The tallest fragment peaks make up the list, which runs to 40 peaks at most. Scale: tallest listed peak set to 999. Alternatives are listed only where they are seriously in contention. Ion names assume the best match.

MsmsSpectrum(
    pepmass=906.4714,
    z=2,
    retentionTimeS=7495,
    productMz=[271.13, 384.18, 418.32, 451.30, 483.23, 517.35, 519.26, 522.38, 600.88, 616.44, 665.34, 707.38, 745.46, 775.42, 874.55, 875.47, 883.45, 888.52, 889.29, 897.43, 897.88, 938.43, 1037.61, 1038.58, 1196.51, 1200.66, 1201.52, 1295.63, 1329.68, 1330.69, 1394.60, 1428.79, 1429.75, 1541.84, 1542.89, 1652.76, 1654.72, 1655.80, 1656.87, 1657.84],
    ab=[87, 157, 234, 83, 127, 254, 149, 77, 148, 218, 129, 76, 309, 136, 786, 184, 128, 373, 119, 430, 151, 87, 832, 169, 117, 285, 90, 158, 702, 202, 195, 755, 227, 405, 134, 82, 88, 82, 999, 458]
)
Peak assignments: y2+ 271.13, y3+ 384.18, y4+ 483.23, y6+ 775.42, y7+ 938.43, y9+ 1196.51, y10+ 1295.63, y11+ 1394.60, b1+ 418.32, b2+ 517.35, b3+ 616.44, b4+ 745.46, b5+ 874.55, b6+ 1037.61, b7+ 1200.66, b8+ 1329.68, b9+ 1428.79, b10+ 1541.84, b11+ 1656.87, p-H2O++ 897.43, b5+ iso1 875.47, b6+ iso1 1038.58, b7+ iso1 1201.52, b8+ iso1 1330.69, b9+ iso1 1429.75, b10+ iso1 1542.89, b11+ iso1 1657.84
Peptide: [TMTpro]-LVVEEYYEVLDH
Assignment confidence: very strong
Modified residues: a TMTpro tag on the N-terminus
Chemical formula: C78[13C]7H127N15[15N]2O26
Theoretical neutral mass: 1810.9314 Da
Precursor mass error: -1.7 ppm
Matched intensity: 84%
Cleavages seen: 11 of 11
Source protein: AH receptor-interacting protein (AIP, O00170)
Position in protein: 242-253
Organism: Homo sapiens
Neutral mass: 1810.928 Da
Specificity: one end was not made by the enzyme
Residues whose order the peaks leave open: none

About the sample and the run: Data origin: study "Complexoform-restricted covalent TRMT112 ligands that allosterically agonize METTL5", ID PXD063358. The specimen is from Homo sapiens. Sample details: strain: Ramos; material: cells; extract: streptavidin enrichment of probe-labelled proteins (protein-directed ABPP); method: TMT multiplex, MS3, Orbitrap; multiplexed conditions: DMSO or competitors FWG-1A, FWG-1B, FWG-2A, FWG-2B (50 µM, 3 h) followed by alkyne probes FWG-3A, FWG-3B, FWG-4A, FWG-4B (10 µM, 1 h); fraction: 05. Protein digestion was performed with trypsin. Fragmentation technique: CID. Fragments were measured at unit resolution, so match them within 0.5 m/z.